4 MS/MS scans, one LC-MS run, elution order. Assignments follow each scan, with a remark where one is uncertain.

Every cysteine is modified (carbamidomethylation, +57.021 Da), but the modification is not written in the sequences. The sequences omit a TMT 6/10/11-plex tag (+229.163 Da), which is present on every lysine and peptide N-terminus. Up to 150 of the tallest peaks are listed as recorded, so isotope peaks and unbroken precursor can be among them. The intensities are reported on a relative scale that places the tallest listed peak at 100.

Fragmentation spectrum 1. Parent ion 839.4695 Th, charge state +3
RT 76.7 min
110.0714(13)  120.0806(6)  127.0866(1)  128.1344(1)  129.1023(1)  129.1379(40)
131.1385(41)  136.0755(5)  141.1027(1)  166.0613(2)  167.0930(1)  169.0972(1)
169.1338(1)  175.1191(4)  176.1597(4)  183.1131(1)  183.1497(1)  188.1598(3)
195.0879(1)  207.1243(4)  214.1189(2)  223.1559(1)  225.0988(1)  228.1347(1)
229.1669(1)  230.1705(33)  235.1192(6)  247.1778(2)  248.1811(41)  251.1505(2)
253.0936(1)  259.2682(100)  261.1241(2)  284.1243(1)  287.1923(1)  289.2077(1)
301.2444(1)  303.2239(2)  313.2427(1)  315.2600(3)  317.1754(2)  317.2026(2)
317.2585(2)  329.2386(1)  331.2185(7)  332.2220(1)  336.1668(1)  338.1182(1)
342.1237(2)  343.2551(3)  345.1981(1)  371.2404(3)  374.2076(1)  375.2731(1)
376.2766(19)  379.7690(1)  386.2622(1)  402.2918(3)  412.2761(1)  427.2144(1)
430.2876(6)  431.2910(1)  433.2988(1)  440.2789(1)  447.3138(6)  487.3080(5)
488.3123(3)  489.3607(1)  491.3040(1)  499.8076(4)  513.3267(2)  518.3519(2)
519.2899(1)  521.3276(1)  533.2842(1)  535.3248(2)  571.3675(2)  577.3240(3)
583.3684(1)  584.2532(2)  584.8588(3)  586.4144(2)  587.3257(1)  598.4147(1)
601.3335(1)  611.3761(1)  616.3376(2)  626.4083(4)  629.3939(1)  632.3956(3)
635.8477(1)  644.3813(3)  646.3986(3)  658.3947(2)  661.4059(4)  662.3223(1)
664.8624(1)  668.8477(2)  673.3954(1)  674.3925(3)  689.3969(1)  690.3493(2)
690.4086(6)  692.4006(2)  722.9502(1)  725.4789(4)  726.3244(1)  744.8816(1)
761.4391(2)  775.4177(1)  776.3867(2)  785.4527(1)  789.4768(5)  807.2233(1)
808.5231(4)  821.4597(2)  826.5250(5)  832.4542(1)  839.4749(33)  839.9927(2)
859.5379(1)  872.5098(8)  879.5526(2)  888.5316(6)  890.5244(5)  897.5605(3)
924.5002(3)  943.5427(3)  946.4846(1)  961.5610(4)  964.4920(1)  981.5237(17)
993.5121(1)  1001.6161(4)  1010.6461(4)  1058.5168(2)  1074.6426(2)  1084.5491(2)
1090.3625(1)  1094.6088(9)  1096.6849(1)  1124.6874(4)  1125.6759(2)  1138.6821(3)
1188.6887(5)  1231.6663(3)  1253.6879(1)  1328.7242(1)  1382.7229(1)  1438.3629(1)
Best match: SLM(+15.99)LVTALNPHIGYENAAK, 0.99
Bonds covered: 18 of 18
Cleavage: one end was not made by the enzyme
Residues whose order the peaks leave open: none
Ion assignments:
- imm(H), 110.0714
- reporter ion, 128.1344
- reporter ion, 129.1379
- reporter ion, 131.1385
- imm(Y), 136.0755
- cleaved tag, 230.1705
- a1, 289.2077
- b1, 317.2026
- y1, 376.2766
- a2, 402.2918
- b2-H2O, 412.2761
- b2, 430.2876
- b2 13C, 431.2910
- y2, 447.3138
- b3-CH4SO, 513.3267
- y3, 518.3519
- b3, 577.3240
- y9^2, 616.3376
- b4-CH4SO, 626.4083
- y4, 632.3956
- y10^2, 664.8624
- b4, 690.4086
- b5-CH4SO, 725.4789
- y5, 761.4391
- b5, 789.4768
- b6-CH4SO, 826.5250
- p^3, 839.4749
- b6-H2O, 872.5098
- b6, 890.5244
- b7-CH4SO, 897.5605
- y6, 924.5002
- b7-H2O, 943.5427
- b7, 961.5610
- y7-NH3, 964.4920
- y7, 981.5237
- b8-CH4SO, 1010.6461
- b8, 1074.6426
- y8, 1094.6088
- b9-CH4SO, 1124.6874
- b9, 1188.6887
- y9, 1231.6663
- y10, 1328.7242

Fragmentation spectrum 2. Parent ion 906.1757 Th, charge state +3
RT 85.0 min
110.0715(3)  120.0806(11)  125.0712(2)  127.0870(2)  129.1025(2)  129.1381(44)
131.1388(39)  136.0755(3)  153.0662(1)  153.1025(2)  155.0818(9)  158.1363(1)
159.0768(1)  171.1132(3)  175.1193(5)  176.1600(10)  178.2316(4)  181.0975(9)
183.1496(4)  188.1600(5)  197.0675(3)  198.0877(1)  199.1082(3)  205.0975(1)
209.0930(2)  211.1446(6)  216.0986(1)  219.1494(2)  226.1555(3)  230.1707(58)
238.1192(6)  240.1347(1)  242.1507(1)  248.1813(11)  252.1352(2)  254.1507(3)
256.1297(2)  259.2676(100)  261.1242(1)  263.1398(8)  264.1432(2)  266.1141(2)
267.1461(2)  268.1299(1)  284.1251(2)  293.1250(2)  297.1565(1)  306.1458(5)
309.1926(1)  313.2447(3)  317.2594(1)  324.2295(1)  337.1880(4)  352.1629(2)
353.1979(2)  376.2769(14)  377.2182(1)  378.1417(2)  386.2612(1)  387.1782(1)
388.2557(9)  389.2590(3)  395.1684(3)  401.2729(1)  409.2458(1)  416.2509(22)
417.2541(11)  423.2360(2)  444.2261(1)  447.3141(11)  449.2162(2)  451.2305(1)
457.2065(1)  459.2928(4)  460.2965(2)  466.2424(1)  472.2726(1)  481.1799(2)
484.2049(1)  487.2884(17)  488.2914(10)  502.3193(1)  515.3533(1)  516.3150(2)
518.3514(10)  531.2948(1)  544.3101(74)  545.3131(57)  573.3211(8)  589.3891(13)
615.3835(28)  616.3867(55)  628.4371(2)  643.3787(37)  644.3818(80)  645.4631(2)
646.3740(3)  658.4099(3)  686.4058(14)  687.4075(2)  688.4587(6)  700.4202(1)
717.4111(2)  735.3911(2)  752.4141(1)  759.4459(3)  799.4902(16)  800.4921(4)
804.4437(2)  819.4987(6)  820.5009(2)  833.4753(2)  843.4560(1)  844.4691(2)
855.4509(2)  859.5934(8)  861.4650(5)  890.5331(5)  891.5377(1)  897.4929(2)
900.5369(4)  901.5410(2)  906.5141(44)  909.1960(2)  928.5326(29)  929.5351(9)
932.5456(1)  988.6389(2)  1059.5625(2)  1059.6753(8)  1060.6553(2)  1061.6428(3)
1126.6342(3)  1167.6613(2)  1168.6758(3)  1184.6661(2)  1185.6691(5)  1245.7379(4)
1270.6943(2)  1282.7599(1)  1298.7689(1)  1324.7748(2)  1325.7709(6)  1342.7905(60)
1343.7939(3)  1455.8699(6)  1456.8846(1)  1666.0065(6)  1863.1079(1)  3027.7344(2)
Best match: AGNTIIEPTSGNTGIGLAMVAAAK as its M+1 isotope, 0.85
Bonds covered: 15 of 23
Residues whose order the peaks leave open: A1-N3, P8-T9, S10-G11, N12-G16
Ion assignments:
- reporter ion, 129.1381
- reporter ion, 131.1388
- cleaved tag, 230.1707
- y1, 376.2769
- y2, 447.3141
- b3, 472.2726
- y8^2, 502.3193
- y3, 518.3514
- b4, 573.3211
- y4, 589.3891
- a5, 658.4099
- b5, 686.4058
- b5 13C, 687.4075
- y5, 688.4587
- b6, 799.4902
- b6 13C, 800.4921
- y6, 819.4987
- y6 13C, 820.5009
- y7, 890.5331
- y7 13C, 891.5377
- a7, 900.5369
- a7 13C, 901.5410
- b7, 928.5326
- b7 13C, 929.5351
- b9, 1126.6342
- b11, 1270.6943

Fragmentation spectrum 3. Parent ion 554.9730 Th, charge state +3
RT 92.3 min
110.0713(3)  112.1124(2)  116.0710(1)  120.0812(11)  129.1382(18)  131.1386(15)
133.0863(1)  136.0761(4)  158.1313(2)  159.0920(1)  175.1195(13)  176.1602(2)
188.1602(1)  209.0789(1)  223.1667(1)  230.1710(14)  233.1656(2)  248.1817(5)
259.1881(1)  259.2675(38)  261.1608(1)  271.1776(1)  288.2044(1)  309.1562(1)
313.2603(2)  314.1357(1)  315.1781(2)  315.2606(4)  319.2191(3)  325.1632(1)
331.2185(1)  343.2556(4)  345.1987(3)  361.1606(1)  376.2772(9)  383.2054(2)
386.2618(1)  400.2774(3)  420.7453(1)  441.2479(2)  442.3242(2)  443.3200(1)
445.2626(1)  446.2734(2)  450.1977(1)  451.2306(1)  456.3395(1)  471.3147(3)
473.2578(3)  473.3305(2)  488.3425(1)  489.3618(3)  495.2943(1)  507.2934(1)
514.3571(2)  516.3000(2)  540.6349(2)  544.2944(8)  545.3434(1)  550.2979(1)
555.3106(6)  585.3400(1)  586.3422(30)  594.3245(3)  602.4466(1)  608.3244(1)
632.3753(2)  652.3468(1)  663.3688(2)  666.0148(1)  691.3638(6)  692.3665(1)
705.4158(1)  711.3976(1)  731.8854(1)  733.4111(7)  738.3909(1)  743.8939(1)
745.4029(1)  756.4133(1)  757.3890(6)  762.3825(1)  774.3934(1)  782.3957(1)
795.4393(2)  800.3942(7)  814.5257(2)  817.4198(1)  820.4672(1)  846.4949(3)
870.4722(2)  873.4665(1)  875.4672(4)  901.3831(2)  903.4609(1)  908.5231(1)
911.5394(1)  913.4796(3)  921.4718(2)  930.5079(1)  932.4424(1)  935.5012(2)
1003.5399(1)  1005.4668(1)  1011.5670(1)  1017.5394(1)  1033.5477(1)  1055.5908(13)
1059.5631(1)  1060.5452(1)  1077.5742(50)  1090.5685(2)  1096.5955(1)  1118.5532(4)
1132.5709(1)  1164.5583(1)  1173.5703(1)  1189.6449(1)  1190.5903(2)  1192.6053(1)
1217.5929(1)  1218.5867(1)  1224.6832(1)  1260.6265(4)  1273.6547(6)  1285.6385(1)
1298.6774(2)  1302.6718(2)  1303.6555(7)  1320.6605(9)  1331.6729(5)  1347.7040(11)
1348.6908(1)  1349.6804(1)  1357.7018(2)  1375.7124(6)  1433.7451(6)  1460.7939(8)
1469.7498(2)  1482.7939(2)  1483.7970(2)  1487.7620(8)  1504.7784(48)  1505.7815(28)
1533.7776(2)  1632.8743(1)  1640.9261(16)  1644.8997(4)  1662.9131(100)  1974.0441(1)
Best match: unidentified

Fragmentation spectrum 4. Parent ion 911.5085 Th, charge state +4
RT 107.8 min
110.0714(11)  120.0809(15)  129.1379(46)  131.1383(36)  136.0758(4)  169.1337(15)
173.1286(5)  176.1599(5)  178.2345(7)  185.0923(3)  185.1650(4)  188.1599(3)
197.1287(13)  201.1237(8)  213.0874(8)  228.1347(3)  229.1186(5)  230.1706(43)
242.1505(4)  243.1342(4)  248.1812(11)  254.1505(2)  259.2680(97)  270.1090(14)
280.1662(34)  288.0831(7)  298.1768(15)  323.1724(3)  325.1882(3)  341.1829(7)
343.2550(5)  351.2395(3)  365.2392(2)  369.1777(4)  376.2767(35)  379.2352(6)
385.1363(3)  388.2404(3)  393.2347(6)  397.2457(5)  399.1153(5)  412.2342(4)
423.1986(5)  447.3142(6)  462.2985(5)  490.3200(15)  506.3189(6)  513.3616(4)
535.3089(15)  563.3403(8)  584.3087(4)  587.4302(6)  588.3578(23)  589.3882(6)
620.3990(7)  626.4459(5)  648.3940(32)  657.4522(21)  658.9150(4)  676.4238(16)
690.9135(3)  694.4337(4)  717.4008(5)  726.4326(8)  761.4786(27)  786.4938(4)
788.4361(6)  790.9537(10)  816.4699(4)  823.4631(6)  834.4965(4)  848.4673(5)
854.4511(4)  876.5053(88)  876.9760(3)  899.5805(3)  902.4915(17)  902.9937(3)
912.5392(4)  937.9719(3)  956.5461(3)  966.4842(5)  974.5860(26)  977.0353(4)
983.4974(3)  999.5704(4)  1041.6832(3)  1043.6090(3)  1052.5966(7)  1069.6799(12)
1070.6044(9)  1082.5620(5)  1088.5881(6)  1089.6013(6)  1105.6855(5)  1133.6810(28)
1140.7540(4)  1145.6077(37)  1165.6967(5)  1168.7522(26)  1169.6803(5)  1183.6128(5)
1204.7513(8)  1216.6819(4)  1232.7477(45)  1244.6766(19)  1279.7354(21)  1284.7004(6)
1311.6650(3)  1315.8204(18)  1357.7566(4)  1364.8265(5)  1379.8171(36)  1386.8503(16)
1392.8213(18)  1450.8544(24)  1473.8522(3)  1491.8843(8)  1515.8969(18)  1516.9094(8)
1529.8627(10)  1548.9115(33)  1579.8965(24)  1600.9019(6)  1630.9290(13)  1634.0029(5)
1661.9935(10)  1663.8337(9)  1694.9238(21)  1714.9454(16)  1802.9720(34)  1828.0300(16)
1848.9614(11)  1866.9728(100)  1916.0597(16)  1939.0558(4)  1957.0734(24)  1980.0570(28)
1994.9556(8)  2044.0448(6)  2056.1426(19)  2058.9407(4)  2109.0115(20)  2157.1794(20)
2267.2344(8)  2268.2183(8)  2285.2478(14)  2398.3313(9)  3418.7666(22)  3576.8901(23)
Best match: GTFIIDPDGVIQTVEINAGGIGRDASNLVNK as its M+1 isotope, 0.98
Bonds covered: 20 of 30
Residues whose order the peaks leave open: G1-T2, P7-D8, G19-D24, A25-L28
Ion assignments:
- imm(F), 120.0809
- reporter ion, 129.1379
- reporter ion, 131.1383
- int GGI, 228.1347
- cleaved tag, 230.1706
- int PDG, 270.1090
- int PDGV, 369.1777
- y1, 376.2767
- int DPDG, 385.1363
- b2, 388.2404
- y2, 490.3200
- b3, 535.3089
- y3, 589.3882
- a4, 620.3990
- b4, 648.3940
- b5, 761.4786
- b6, 876.5053
- y7, 974.5860
- b8, 1088.5881
- b9, 1145.6077
- a10, 1216.6819
- b10, 1244.6766
- b11, 1357.7566
- y13, 1529.8627
- y14, 1600.9019
- y15, 1714.9454
- y16, 1828.0300
- y17-H2O, 1939.0558
- y17, 1957.0734
- y18, 2056.1426
- y19, 2157.1794
- y20-H2O, 2267.2344
- y20, 2285.2478
- y21, 2398.3313

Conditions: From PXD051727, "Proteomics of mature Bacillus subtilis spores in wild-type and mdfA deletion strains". In terms of species, the sample is from Bacillus subtilis PY79. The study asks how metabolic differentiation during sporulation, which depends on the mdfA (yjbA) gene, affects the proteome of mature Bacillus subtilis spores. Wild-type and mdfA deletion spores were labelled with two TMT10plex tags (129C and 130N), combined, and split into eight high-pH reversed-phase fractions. Conditions of this sample: strain: PY79; material: mature spores; extract: high pH reversed-phase peptide fraction; fraction: 6. Proteins were subjected to digestion with trypsin. Measurements were performed with Orbitrap Fusion as the instrument.